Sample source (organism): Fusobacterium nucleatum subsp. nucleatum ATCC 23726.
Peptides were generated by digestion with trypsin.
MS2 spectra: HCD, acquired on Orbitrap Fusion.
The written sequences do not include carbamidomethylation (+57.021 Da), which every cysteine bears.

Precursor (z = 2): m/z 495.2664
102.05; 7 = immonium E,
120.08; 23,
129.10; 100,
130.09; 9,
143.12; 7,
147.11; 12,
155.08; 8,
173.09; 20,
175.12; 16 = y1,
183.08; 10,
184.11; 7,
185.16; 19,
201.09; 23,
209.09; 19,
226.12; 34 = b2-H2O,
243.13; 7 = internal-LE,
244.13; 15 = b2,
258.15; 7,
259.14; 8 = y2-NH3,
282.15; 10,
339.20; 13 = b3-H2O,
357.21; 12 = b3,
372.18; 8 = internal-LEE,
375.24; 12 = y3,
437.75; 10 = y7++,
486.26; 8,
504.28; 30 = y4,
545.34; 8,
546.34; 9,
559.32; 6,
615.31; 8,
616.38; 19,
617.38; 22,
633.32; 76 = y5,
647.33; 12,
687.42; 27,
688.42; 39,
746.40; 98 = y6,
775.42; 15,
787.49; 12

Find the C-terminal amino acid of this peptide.
That is arginine (R).

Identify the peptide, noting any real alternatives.
DKLEEVTR
Assignment confidence: 99%
Runners-up: none close

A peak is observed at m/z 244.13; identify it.
For m/z 244.13, the assignment is b2: the first 2 residues (DK), charge 1+.